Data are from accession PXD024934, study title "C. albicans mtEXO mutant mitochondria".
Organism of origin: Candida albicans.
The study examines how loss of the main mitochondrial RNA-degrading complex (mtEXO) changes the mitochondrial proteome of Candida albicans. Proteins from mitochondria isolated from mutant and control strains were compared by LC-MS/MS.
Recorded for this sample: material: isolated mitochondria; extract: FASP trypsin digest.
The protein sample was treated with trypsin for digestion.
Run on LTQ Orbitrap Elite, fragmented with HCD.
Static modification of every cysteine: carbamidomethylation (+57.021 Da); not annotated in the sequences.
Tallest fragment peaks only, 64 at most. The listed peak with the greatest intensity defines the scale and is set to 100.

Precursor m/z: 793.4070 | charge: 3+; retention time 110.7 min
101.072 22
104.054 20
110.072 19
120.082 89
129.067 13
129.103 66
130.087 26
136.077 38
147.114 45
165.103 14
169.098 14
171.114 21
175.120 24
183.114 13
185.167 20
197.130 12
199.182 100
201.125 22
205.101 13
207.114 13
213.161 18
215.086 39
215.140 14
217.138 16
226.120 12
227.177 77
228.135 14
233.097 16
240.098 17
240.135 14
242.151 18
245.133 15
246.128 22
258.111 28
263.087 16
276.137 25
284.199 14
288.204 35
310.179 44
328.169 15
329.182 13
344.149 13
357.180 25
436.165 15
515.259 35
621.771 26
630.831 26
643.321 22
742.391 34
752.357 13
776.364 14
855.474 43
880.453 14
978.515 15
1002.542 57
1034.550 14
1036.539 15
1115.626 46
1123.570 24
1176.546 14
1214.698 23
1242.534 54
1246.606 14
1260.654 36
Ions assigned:
y1 +K	147.114
y2 +Y	310.179
y9	1034.550
y11 +PE	1260.654
y11++	630.831
b2 +II	227.177
y1-H2O	129.103
y1-NH3	130.087
a2	199.182
IN(+0.98)D internal	344.149
FQC internal	436.165
imm(Q)	101.072
imm(F)	120.082
imm(Y)	136.077
Shortlist:
#1 IIFQCIN(+0.98)DIPEGPVKVEDYK, probability 60%
#2 IIFQ(+0.98)CINDIPEGPVKVEDYK, probability 20%
#3 anything else, probability 20%